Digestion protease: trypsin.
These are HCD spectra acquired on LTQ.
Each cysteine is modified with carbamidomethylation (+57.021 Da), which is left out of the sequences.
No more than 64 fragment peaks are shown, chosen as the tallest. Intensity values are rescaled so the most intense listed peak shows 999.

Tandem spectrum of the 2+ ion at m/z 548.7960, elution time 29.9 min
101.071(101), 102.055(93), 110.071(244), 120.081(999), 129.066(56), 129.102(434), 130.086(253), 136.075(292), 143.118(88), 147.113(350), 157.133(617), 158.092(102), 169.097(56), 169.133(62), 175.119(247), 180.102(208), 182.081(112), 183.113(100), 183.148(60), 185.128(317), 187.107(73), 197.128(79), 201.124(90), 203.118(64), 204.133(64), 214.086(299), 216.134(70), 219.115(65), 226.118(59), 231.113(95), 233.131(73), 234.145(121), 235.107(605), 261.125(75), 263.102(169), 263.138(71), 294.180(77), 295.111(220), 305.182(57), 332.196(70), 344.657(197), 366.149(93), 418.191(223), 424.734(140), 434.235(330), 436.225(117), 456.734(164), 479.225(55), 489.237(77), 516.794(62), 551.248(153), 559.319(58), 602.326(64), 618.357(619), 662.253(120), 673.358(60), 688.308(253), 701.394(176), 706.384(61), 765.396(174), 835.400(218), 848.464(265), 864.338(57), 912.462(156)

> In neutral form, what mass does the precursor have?
(m/z − 1.00728) × 2 = 1095.577 Da.

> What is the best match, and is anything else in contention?
  AIFM(+15.99)AISATR (firm)

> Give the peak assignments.
175.119 [y1]; 434.235 [y4]; 618.357 [y6]; 765.396 [y7]; 912.462 [y8]; 456.734 [y8^2]; 185.128 [b2]; 332.196 [b3]; 158.092 [y1-NH3]; 701.394 [y7-CH4SO]; 848.464 [y8-CH4SO]; 424.734 [y8-CH4SO^2]; 157.133 [a2]; 516.794 [precursor-CH4SO^2]; 366.149 [int(FM(+15.99)A)]; 120.081 [F immonium]

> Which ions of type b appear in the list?
b2 and b3.

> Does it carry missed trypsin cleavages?
The peptide contains none.

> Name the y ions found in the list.
y1, y4, y6, y7 and y8.

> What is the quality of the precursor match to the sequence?
Calc. m/z 548.7946, error +2.5 ppm.